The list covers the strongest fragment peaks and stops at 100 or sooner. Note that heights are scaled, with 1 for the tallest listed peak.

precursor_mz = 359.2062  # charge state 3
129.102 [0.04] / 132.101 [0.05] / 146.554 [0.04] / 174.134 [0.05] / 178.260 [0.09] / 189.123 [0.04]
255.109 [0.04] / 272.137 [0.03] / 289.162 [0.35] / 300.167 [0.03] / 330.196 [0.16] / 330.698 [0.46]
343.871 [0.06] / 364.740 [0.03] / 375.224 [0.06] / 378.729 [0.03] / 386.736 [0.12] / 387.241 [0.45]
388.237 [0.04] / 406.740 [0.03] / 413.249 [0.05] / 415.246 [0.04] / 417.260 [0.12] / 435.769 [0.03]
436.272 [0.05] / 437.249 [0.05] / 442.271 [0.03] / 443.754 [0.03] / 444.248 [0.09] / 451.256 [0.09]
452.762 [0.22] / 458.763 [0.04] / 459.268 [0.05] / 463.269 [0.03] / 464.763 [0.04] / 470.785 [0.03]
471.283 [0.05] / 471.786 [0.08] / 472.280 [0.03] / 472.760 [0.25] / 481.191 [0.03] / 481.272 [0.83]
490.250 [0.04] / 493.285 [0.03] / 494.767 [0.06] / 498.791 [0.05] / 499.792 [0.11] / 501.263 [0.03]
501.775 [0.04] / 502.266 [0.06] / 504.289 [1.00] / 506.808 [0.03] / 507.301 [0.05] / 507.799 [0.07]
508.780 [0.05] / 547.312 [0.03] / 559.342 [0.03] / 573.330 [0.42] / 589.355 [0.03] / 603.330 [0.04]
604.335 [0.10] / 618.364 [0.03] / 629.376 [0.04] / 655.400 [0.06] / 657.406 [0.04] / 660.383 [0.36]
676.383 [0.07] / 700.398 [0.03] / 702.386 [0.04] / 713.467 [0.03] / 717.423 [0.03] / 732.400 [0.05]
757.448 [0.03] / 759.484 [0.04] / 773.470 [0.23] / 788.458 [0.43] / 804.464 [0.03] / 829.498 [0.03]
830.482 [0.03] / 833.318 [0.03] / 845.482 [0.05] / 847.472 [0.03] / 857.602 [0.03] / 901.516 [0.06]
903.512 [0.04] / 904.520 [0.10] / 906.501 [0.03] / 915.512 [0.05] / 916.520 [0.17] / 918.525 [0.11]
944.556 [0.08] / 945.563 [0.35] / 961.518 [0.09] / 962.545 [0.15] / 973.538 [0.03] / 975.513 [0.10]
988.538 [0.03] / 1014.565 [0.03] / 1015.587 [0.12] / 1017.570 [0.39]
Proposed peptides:
1. DRKSRLMGL [very strong, 99%]
Mods: none
Monoisotopic mass: 1074.5968 Da
Explained intensity: 61%
Cleavages seen: 8 of 8
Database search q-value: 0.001
Protein: T-complex protein 1 subunit epsilon (CCT5, P48643)
Order taken from the database: none
Peaks accounted for: 504.289 -> c4, 481.272 -> c8^2, 330.698 -> c5^2, 387.241 -> c6^2, 788.458 -> z7, 573.330 -> z5, 660.383 -> c5, 289.162 -> c2, 945.563 -> z8+H, 472.760 -> b8^2, 773.470 -> c6, 452.762 -> c7^2, 417.260 -> c3, 904.520 -> c7, 961.518 -> c8, 444.248 -> b7^2, 944.556 -> z8, 471.786 -> y8-H2O^2, 676.383 -> y6, 132.101 -> y1, 255.109 -> b2-NH3, 903.512 -> c7-H, 189.123 -> y2, 589.355 -> y5, 272.137 -> b2, 378.729 -> b6^2, 804.464 -> y7, 472.280 -> y8-NH3^2

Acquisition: The analysed material came from Homo sapiens. Conditions of this sample: clinical group: acute myeloid leukemia; extract: HLA-bound peptides (immunoprecipitation). These peptides were analyzed without prior protease digestion. The fragments were produced by EThcD.